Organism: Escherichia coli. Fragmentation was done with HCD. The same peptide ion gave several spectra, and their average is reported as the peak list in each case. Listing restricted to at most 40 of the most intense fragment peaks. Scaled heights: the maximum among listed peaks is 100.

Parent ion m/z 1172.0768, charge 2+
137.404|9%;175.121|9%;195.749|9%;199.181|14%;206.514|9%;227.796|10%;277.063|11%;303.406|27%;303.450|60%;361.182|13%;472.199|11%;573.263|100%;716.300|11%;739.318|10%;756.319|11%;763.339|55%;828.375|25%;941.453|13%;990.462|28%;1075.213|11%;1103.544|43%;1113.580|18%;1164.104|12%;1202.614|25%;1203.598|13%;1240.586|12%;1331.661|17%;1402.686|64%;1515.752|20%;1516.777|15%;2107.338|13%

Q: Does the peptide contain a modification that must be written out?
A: Reportable modification: yes; oxidation to kynurenine on W16.

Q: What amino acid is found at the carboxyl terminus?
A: R = arginine.

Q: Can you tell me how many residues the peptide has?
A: 21 amino acid residues.

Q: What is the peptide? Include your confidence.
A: LIDQGDDAIAEVLNLW[Trp->Kynurenin]PDADR 0.99

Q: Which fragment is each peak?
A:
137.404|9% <n/a>;175.121|9% <y1>;195.749|9% <n/a>;199.181|14% <a2>;206.514|9% <n/a>;227.796|10% <n/a>;277.063|11% <n/a>;303.406|27% <n/a>;303.450|60% <n/a>;361.182|13% <y3>;472.199|11% <n/a>;573.263|100% <y5>;716.300|11% <n/a>;739.318|10% <b7-H2O>;756.319|11% <n/a>;763.339|55% <y6>;828.375|25% <b8>;941.453|13% <b9>;990.462|28% <y8>;1075.213|11% <n/a>;1103.544|43% <y9>;1113.580|18% <n/a>;1164.104|12% <n/a>;1202.614|25% <y10>;1203.598|13% <y10 M+1>;1240.586|12% <b12>;1331.661|17% <y11>;1402.686|64% <y12>;1515.752|20% <y13>;1516.777|15% <y13 M+1>;2107.338|13% <n/a>

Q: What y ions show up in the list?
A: y1, y3, y5, y6, y8, y9, y10, y11, y12 and y13.

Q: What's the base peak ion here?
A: Identity of m/z 573.263: y5 - the last 5 residues (PDADR), charge 1+.

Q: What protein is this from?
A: Dual-action ribosomal maturation protein DarP (darP, P0A8X0), residues 125 to 145.

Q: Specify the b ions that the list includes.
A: b8, b9 and b12.